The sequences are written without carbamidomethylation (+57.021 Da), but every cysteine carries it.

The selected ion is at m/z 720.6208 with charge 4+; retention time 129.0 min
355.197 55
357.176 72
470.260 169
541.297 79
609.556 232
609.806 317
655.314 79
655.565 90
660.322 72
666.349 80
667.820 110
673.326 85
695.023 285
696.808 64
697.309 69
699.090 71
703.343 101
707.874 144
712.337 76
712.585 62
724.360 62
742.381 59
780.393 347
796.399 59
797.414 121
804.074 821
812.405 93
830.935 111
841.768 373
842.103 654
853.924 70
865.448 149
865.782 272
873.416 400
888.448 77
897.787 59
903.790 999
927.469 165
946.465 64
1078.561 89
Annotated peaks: LP[+15.9949]GA internal = 355.197, b4 = 357.176, b5 = 470.260, b6 = 541.297, b14++ = 667.820, y20+++ = 695.023, y14-H2O++ = 707.874, b15++ = 724.360, y22+++ = 742.381, y23+++ = 780.393, b9 = 797.414, y24+++ = 804.074, y16++ = 830.935, y25+++ = 841.768, y25+++ isotope = 842.103, y26+++ = 865.448, y26+++ isotope = 865.782, y17++ = 888.448, y27+++ = 903.790, y28+++ = 927.469, y10 = 1078.561
Peptide: VADALANAAGHLDDLP[+15.9949]GALSALSDLHAHK
ID confidence: unlikely, 35%
Close rivals: none of these (likely, 65%)
Precursor neutral mass: 2878.454 Da

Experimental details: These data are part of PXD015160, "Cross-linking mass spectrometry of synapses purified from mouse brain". Material from Mus musculus was analysed. Experimental condition: material: hippocampal synaptosomes; treatment: DSSO cross-linking. Peptides were generated by digestion with trypsin. Measured on LTQ Orbitrap (CID).